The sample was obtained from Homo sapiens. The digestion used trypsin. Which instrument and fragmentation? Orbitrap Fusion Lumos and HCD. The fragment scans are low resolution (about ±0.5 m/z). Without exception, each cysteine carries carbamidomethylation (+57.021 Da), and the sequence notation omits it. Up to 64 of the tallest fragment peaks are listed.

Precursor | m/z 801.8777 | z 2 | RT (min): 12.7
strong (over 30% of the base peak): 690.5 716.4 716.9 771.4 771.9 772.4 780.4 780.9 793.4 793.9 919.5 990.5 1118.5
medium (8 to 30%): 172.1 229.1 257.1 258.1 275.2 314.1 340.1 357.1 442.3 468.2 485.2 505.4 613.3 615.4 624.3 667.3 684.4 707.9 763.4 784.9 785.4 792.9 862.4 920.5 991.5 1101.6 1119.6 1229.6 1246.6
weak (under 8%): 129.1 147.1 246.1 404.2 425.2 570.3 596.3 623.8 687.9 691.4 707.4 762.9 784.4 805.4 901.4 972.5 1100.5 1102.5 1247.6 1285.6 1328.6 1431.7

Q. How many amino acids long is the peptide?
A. It has 15 residues.

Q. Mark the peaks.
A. y(1)-H2O+ = 129.1; y(1)+ = 147.1; b(1)+ = 172.1; b(2)+ = 229.1; y(2)-H2O+ = 257.1; y(2)+ = 275.2; b(3)-NH3+ = 340.1; b(3)+ = 357.1; y(3)+ = 404.2; b(4)-NH3+ = 468.2; b(4)+ = 485.2; y(4)+ = 505.4; b(5)-NH3+ = 596.3; b(5)+ = 613.3; y(5)-H2O+ = 615.4; y(12)++ = 623.8; b(6)-NH3+ = 667.3; b(6)+ = 684.4; y(13)++ = 687.9; y(6)+ = 690.5; y(6)+ iso1 = 691.4; y(14)-H2O++ = 707.4; y(14)++ = 716.4; b(8)-H2O+ = 780.4; p-H2O++ = 792.9; y(7)+ = 805.4; y(8)+ = 862.4; y(9)-H2O+ = 901.4; y(9)+ = 919.5; y(9)+ iso1 = 920.5; y(10)-H2O+ = 972.5; y(10)+ = 990.5; y(10)+ iso1 = 991.5; y(11)-H2O+ = 1100.5; y(11)-NH3+ = 1101.6; y(11)-NH3+ iso1 = 1102.5; y(11)+ = 1118.5; y(11)+ iso1 = 1119.6; y(12)-NH3+ = 1229.6; y(12)+ = 1246.6; y(12)+ iso1 = 1247.6; b(13)+ = 1328.6; y(14)+ = 1431.7

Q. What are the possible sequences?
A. {"(carb)-QGQQQAGGDGKTEQK": 0.85}

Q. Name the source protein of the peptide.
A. Isoform 2 of Heterogeneous nuclear ribonucleoprotein U (HNRNPU, Q00839-2), residues 205 to 219.

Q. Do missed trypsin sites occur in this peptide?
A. Count: 1. Location: after K11.

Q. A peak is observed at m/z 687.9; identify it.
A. At m/z 687.9 the ion is y(13)++, which denotes the last 13 residues (QQQAGGDGKTEQK), charge 2+.